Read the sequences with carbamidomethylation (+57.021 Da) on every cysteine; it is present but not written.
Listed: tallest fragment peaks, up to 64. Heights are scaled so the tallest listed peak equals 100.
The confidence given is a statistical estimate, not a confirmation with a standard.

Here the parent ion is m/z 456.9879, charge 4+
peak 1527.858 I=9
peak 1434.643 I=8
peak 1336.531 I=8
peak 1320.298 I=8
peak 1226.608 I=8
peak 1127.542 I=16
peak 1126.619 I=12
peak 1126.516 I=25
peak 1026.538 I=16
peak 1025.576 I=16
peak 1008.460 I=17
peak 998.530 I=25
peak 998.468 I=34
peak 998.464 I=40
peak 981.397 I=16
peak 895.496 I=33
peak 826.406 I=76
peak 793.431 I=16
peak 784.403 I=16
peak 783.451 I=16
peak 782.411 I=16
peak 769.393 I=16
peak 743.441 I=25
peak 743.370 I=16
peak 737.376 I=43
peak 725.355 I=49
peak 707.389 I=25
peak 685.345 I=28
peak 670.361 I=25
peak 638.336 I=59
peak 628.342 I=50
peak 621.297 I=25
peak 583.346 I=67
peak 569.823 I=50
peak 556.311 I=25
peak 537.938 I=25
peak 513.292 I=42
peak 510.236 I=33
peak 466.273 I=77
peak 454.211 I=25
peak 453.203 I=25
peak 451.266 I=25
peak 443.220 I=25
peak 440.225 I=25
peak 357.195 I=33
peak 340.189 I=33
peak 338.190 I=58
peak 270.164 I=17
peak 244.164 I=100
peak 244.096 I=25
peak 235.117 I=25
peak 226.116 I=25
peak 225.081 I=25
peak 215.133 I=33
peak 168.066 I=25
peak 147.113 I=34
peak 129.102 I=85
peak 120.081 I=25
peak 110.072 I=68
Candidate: TLHSFIKGDTSGDYRK (prob. 0.90)
Formula: C80H125N23O26
Theoretical neutral mass: 1823.9166 Da
Intensity explained: 33%
Bonds covered: 7 of 15
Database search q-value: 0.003
Residues the ladder does not order: T1-H3, S4-K7, G8-D9, G12-D13, Y14-R15
Annotation: 147.11 -> y1, 466.27 -> y3, 638.34 -> y5, 725.36 -> y6, 826.41 -> y7, 998.46 -> y9, 737.38 -> y13++, 129.10 -> y1-H2O, 621.30 -> y5-NH3, 685.35 -> y12-NH3++, 1226.61 -> b12-H2O, 110.07 -> imm. H, 120.08 -> imm. F

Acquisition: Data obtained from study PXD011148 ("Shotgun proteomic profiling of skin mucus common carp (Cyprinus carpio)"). The biological material was derived from Cyprinus carpio. Conditions of this sample: material: skin mucus; treatment: Ichthyophthirius multifiliis exposure by cohabitation; time: 1 day post-exposure; group: exposed 1 day. Digestion was done with trypsin. The experiment used TripleTOF 5600 as its mass spectrometer.